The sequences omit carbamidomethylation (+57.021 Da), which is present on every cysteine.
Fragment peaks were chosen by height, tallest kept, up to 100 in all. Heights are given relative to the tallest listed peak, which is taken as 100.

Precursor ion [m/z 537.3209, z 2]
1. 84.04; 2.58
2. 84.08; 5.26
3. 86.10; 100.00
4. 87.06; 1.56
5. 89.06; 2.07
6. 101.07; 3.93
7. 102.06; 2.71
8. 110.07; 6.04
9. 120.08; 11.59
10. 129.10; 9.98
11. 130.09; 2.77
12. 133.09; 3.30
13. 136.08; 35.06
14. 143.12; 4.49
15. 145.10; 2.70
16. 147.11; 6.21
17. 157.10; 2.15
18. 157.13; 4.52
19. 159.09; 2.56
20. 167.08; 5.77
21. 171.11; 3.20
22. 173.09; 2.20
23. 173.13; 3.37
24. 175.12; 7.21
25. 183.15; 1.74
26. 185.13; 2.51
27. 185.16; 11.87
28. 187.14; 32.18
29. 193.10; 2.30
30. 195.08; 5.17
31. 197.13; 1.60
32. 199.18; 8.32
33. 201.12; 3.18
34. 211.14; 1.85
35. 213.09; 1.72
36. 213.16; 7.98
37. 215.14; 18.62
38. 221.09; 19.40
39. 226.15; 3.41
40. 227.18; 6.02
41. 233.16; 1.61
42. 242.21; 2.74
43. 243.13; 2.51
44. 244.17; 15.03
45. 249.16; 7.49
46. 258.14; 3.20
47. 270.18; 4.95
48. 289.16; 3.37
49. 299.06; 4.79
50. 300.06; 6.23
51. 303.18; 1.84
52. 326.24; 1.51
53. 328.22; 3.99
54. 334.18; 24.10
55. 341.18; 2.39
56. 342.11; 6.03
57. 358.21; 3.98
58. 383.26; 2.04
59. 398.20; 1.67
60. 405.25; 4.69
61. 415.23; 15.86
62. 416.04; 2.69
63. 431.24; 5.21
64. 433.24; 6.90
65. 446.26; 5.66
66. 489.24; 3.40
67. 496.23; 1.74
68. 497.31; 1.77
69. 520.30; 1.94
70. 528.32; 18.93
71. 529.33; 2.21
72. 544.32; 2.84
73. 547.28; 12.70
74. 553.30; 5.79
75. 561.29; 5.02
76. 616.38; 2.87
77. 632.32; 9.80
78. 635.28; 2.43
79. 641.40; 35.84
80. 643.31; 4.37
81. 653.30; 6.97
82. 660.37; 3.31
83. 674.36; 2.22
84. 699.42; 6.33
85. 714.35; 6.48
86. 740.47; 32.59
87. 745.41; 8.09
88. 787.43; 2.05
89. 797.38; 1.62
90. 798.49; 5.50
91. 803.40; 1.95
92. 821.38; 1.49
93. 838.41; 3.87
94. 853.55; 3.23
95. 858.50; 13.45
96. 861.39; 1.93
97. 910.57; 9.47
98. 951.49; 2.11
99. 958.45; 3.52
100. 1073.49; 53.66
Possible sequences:
#1 YGIVILGNPK - 99%
Mods: none; Elemental formula: C51H84N12O13; Precursor mass error: -0.8 ppm; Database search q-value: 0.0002; Source protein: Regulator of nonsense transcripts 1 homolog (UPF1, Q9FJR0); Protein positions: 888-897; Organism: Arabidopsis thaliana
Fragment annotation:
86.10  L/I immonium
641.40  y6
136.08  Y immonium
740.47  y7
334.18  b3
221.09  b2
528.32  y5
415.23  y4
244.17  y2
185.16  internal IV-CO
129.10  y1-H2O
910.57  y9
199.18  internal IL-CO
213.16  internal IV
433.24  b4
147.11  y1
227.18  internal IL
84.08  K-NH3 immonium
270.18  internal GIV
405.25  a4
143.12  internal GI-CO
358.21  y3
226.15  y2-H2O
853.55  y8
171.11  internal GI
130.09  y1-NH3
341.18  y3-NH3
193.10  a2
383.26  internal GIVI
398.20  y4-NH3
87.06  N immonium
326.24  internal IVI

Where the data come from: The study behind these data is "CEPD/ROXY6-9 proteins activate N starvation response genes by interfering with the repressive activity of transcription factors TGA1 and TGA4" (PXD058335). Organism: Arabidopsis thaliana. Proximity labeling (TurboID) was used to identify proteins near the glutaredoxin-like protein ROXY9/CEPD in Arabidopsis roots, to understand how CEPDs activate nitrogen starvation response genes through TGA1/TGA4 transcription factors. Roots from UBQ10:HA2-TurboID-ROXY9 lines (cepd quadruple mutant background) and a UBQ10:HA2-TurboID control line, grown under full-nutrition or full-to-low nitrogen transfer regimes, were biotin-labeled in 4 independent experiments. Sample conditions: strain: Col-0; material: root; treatment: biotin 150 µM, 1 h; extract: streptavidin pull-down of biotinylated proteins. Digest: trypsin. Mass spectrometer used: Q Exactive HF. Fragments with a clear isotope pattern were recalculated as singly charged ions.